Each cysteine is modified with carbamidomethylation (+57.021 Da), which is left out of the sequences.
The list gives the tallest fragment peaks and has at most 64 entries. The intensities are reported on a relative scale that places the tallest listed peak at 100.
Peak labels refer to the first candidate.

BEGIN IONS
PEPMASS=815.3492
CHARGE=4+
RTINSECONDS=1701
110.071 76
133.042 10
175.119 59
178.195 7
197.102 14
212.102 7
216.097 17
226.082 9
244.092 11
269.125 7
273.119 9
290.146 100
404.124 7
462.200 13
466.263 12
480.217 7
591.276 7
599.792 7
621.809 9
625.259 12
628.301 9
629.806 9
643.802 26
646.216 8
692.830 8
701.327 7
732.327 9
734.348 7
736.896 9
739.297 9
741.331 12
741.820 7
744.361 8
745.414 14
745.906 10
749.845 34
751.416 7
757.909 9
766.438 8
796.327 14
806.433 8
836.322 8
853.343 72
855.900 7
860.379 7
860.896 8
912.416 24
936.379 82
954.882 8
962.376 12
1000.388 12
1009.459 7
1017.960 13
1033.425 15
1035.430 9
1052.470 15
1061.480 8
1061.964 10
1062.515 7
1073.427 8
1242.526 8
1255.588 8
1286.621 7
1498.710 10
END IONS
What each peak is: {"175.119": "y1", "290.146": "y2", "462.200": "y4", "625.259": "y5", "739.297": "y6", "796.327": "y7", "853.343": "y8", "1000.388": "y9", "244.092": "b2", "404.124": "b3", "646.216": "b5", "962.376": "b7", "1033.425": "b8", "1286.621": "b10", "643.802": "b10++", "749.845": "b12++", "912.416": "b17++", "1017.960": "b20++", "1061.480": "b21++", "273.119": "y2-NH3", "836.322": "y8-NH3", "936.379": "y9-CH4SO", "226.082": "b2-H2O", "741.331": "b12-NH3++", "1009.459": "b20-NH3++", "1052.470": "b21-H2O++", "216.097": "a2", "212.102": "int(GPG)", "269.125": "int(GPGG)", "110.071": "immonium H", "133.042": "immonium C(cam)"}
Best match: NECNQCK(me2)APK(me2)PDGPGGGPGGSHM(ox)GGNYGDDR [very likely, 85%]
Modifications: dimethylation on K7, dimethylation on K10 and oxidation on M23
Molecular formula: C130H200N44O49S3
Monoisotopic mass: 3257.3673 Da
Error: +0.1 ppm
Matched intensity: 72%
Backbone bonds with an ion: 18 of 30
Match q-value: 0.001

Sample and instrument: Species of origin: Mus musculus. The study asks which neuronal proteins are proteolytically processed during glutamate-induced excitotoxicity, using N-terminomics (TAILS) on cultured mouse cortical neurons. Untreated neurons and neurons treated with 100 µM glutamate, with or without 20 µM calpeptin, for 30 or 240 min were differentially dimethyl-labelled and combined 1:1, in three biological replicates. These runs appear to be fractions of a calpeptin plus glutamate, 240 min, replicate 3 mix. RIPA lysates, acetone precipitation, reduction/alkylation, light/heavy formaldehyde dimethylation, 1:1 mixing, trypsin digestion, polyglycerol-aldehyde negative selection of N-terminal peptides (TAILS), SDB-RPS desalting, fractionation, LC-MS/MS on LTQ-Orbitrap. Experimental condition: strain: C57BL/6; material: primary cortical neurons (embryonic, 7 days in vitro); medium: neurobasal medium with B27; extract: N-terminal peptide enrichment (TAILS); fraction: fraction 2. The proteins had been digested by trypsin. Acquisition details: instrument LTQ Orbitrap, fragmentation HCD.